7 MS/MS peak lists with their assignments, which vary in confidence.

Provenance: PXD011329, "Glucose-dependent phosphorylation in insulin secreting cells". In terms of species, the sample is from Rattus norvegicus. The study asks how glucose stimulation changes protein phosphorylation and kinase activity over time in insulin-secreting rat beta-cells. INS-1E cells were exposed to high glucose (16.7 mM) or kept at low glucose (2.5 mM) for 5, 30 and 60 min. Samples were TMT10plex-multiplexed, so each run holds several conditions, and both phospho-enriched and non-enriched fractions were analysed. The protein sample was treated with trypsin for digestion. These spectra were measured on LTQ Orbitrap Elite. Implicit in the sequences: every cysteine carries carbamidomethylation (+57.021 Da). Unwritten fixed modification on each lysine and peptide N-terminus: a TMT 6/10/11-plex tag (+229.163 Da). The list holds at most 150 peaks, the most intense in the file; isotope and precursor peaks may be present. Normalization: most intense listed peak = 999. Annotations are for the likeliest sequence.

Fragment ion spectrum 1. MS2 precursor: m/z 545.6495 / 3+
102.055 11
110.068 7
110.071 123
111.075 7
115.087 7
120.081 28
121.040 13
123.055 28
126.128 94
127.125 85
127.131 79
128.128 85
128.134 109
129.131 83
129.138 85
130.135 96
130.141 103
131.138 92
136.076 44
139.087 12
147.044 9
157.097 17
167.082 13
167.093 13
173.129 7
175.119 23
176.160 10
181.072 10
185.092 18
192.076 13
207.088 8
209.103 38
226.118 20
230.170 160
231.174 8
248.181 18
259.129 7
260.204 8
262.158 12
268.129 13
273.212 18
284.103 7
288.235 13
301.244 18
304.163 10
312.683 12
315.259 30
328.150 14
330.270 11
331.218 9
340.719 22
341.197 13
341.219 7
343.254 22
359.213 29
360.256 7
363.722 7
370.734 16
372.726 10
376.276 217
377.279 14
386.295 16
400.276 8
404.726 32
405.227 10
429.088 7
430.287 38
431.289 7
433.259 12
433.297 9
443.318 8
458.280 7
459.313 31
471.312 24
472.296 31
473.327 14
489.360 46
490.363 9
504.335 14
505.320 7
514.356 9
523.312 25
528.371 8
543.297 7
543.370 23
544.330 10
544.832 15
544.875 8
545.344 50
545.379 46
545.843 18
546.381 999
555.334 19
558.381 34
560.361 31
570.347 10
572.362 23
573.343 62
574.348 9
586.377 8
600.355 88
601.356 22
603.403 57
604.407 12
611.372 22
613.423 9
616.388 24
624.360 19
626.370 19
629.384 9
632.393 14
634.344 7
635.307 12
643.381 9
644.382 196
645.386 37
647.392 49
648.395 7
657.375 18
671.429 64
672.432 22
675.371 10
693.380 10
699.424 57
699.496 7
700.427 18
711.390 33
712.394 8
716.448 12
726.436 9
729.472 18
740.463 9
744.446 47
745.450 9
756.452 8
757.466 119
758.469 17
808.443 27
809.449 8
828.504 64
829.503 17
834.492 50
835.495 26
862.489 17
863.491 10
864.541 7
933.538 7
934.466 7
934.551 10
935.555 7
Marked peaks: no ion series assigned
Ranked matches: unidentified

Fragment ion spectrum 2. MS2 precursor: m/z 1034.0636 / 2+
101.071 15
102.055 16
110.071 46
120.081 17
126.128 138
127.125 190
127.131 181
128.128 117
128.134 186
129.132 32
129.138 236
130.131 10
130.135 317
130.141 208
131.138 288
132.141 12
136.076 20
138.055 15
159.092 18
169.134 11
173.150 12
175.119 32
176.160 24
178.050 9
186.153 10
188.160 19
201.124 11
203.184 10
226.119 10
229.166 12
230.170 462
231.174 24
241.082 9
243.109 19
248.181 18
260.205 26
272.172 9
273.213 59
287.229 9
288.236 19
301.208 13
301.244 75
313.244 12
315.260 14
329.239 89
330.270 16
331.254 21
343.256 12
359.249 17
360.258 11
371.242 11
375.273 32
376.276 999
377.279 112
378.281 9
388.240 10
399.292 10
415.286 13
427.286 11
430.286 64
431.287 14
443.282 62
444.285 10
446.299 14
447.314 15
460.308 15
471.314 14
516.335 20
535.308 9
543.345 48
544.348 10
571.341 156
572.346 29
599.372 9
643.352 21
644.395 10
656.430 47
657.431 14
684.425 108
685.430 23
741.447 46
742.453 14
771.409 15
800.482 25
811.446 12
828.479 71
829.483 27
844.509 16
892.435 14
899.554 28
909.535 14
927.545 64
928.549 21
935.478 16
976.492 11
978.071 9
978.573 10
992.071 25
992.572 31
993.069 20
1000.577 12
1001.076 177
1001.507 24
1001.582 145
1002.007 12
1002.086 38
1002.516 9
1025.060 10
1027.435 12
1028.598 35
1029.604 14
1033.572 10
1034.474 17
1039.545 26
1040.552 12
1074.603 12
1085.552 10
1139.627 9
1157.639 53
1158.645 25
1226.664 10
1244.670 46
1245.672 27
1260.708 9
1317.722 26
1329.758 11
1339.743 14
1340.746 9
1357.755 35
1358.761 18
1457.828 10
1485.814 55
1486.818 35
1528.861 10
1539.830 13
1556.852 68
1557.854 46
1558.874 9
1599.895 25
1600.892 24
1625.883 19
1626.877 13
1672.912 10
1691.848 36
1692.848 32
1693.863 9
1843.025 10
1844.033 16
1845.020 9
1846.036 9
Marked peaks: no ion series assigned
Ranked matches: unidentified

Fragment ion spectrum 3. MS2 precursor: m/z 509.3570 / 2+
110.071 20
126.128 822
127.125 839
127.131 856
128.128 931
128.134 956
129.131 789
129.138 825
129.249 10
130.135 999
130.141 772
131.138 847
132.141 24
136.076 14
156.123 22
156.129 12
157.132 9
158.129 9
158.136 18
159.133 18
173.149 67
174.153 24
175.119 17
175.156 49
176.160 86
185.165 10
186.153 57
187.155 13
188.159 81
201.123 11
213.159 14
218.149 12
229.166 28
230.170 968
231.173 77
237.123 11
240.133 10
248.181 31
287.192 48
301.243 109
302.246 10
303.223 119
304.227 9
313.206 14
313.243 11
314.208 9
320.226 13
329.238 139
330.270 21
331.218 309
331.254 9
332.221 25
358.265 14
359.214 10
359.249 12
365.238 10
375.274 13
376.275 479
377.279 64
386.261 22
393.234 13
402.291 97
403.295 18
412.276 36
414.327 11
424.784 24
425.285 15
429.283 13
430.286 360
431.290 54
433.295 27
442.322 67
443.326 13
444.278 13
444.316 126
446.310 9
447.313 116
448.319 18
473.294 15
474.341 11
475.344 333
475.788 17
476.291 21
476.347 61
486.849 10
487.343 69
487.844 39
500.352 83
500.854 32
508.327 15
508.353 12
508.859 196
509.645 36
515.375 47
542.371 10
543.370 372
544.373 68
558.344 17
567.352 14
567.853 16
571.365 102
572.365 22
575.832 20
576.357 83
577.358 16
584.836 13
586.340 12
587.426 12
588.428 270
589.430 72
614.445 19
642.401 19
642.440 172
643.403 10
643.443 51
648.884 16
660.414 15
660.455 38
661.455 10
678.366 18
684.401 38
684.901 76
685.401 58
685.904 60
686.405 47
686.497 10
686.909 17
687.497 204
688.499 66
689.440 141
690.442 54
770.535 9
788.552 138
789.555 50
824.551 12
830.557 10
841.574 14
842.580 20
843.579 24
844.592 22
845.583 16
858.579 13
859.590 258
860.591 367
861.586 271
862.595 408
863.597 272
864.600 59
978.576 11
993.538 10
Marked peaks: no ion series assigned
Ranked matches: none found

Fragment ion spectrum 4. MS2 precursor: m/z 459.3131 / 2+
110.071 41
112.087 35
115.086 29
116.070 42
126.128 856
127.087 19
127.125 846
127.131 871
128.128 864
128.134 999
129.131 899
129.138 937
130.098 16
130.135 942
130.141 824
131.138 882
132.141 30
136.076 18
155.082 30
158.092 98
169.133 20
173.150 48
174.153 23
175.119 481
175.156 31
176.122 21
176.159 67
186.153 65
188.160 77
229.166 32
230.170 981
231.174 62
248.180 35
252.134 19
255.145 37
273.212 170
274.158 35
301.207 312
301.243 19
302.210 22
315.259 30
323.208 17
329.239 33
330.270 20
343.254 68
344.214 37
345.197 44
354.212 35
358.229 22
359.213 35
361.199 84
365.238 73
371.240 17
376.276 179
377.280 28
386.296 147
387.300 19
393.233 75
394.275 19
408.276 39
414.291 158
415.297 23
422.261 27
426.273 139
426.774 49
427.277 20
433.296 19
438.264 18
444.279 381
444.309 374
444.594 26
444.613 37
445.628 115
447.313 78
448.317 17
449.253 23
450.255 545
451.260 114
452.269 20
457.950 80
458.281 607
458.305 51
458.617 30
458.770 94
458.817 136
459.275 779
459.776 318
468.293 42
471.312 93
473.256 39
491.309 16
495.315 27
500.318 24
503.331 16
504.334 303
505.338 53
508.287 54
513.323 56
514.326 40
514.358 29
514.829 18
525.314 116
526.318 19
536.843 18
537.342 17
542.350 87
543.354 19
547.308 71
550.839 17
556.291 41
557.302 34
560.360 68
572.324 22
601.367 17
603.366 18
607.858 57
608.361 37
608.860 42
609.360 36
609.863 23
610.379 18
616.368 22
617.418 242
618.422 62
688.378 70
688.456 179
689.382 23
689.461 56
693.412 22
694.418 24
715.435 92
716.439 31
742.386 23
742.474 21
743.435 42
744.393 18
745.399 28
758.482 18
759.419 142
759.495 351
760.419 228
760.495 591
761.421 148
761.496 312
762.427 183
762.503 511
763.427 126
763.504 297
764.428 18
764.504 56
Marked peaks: no ion series assigned
Ranked matches: no peptide assigned

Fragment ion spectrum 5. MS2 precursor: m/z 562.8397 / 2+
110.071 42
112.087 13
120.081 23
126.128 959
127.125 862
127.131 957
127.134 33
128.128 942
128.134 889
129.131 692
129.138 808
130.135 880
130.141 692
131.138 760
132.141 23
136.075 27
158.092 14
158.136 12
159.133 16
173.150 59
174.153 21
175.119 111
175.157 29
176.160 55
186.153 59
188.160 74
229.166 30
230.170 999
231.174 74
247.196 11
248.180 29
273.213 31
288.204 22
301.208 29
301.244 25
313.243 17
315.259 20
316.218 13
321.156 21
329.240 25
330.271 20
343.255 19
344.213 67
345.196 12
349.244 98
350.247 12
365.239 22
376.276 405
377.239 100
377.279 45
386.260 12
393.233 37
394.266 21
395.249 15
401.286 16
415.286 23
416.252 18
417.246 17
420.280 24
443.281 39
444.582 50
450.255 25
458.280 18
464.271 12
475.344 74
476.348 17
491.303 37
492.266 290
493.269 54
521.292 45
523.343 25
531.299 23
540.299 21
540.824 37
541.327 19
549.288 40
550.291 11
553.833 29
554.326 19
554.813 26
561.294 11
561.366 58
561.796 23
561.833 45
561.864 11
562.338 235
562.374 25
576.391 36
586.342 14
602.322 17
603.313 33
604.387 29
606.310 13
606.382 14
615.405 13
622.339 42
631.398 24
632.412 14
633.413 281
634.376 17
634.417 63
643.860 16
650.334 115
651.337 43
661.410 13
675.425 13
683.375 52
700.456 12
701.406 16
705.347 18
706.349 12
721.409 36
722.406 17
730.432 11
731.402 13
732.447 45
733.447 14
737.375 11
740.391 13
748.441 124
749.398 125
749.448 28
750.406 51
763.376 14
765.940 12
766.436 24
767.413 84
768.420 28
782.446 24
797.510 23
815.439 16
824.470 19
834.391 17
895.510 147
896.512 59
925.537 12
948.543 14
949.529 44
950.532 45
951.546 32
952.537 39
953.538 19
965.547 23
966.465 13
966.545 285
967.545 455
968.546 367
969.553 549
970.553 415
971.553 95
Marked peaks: no ion series assigned
Ranked matches: unassigned

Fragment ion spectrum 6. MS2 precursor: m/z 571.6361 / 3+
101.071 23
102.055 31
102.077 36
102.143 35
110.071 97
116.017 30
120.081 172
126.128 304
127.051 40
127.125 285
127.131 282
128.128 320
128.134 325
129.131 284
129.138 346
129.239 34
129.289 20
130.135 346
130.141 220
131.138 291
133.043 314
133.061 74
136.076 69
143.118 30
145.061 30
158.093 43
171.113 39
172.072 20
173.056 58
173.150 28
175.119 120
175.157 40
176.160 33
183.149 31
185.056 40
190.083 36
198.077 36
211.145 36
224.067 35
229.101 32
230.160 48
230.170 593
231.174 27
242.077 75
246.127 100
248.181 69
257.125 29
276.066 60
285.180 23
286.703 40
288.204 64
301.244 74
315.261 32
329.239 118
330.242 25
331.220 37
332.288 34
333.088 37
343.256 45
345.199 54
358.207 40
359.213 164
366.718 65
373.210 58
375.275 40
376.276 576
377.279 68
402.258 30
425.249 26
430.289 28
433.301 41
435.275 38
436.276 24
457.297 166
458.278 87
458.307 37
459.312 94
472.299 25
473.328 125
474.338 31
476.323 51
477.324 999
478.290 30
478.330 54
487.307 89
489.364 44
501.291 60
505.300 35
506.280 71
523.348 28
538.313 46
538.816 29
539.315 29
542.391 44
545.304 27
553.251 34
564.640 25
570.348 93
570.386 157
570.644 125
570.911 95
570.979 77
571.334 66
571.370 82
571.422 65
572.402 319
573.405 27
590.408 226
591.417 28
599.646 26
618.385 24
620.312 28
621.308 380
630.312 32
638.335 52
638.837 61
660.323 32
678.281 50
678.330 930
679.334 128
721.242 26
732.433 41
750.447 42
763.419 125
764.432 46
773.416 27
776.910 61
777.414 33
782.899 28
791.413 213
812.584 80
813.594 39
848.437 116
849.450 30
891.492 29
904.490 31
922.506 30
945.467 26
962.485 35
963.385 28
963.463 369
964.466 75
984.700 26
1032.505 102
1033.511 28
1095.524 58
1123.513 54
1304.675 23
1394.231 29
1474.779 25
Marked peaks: no ion series assigned
Ranked matches: no peptide assigned

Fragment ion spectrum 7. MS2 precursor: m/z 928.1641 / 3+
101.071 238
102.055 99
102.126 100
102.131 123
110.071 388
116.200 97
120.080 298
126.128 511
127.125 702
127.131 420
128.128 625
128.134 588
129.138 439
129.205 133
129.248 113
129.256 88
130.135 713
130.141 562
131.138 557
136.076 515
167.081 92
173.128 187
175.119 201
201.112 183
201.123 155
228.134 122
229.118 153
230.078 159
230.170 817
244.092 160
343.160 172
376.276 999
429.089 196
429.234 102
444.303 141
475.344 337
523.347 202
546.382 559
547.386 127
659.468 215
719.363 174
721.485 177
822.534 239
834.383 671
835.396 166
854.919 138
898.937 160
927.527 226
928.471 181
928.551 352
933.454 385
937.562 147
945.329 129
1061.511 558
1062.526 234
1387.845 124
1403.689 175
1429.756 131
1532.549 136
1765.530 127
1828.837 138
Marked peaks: no ion series assigned
Ranked matches: no confident match